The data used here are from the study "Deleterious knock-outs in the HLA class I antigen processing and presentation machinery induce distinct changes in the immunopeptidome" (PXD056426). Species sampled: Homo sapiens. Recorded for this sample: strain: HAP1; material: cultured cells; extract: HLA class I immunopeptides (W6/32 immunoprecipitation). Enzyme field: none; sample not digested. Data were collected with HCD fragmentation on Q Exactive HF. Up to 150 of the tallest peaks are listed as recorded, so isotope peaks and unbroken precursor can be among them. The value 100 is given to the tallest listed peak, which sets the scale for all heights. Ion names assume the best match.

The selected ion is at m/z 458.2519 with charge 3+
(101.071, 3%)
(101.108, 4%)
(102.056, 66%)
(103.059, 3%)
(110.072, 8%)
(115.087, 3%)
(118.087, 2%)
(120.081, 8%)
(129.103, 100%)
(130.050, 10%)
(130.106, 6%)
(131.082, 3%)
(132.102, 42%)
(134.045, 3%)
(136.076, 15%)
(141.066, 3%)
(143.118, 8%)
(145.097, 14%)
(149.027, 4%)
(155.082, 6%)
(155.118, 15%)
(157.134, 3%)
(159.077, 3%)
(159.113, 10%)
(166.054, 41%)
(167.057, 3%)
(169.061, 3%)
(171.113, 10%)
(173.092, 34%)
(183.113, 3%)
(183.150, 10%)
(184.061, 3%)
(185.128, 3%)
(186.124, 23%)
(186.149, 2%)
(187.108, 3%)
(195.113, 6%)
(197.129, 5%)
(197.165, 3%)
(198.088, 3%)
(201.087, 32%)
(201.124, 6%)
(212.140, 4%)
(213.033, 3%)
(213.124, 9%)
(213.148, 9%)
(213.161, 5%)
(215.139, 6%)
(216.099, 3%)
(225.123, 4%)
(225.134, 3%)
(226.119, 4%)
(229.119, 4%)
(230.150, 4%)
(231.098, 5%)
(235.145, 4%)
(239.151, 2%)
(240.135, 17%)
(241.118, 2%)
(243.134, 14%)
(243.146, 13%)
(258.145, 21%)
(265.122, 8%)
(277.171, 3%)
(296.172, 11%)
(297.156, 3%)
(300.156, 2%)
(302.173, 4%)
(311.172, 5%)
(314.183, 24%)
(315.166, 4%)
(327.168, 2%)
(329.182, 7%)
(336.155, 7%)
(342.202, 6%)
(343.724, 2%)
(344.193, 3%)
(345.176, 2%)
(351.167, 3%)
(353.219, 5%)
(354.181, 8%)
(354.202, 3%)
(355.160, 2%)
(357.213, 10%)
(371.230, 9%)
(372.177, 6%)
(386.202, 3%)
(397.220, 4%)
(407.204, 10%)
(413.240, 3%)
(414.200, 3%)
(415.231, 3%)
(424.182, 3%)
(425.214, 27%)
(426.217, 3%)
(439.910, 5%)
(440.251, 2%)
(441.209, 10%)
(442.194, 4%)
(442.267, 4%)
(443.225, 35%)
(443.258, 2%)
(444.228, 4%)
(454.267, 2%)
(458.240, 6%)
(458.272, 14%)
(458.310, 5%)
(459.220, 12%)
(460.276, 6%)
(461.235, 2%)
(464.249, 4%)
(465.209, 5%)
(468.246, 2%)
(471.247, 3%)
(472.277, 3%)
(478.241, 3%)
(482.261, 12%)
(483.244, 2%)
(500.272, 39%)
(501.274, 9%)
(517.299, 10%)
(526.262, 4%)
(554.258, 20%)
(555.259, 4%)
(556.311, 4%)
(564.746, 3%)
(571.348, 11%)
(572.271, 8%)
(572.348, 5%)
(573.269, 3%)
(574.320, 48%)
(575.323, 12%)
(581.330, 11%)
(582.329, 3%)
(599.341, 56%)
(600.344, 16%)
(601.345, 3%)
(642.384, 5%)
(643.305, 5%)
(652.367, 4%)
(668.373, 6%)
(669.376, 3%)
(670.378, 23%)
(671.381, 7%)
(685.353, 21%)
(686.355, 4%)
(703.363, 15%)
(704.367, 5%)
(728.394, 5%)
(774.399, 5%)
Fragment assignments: y1 132.102, y4 460.276, y5 517.299, y6 574.320, y7 703.363, y8 774.399, b2 258.145, b3 371.230, b4 500.272, b5 599.341, b6 670.378, y2-H2O 243.134, y4-H2O 442.267, y6-H2O 556.311, y7-H2O 685.353, b2-H2O 240.135, b2-NH3 241.118, b3-H2O 353.219, b3-NH3 354.202, b4-H2O 482.261, b4-NH3 483.244, b5-H2O 581.330, b6-H2O 652.367, a1 101.108, a2 230.150, a4 472.277, a5 571.348, a6 642.384, GGK internal 243.146, EVA internal 300.156, KAE-H2O internal 311.172, GGKA internal 314.183, KAE internal 329.182, LEV internal 342.202, ELE internal 372.177, GKAE internal 386.202, LEVA internal 413.240, ELEV internal 471.247, imm E 102.056, imm E isotope 103.059, b4 isotope 501.274, a5 isotope 572.348, y6 isotope 575.323, b5-H2O isotope 582.329, b5 isotope 600.344, b5 2nd isotope 601.345, b6 isotope 671.381, y7-H2O isotope 686.355, y7 isotope 704.367
Likeliest peptide: KELEVAEGGKAEL - 0.99
Modifications: none
Molecular formula: C59H101N15O22
Matched intensity: 44%
Bond coverage: 9 of 12
Protein match: Hsp90 co-chaperone Cdc37 (CDC37, Q16543)
Residues: 69-81
Organism: Homo sapiens
Measured neutral mass: 1371.734 Da
Stretches of unproven order: K1-E2, K10-E12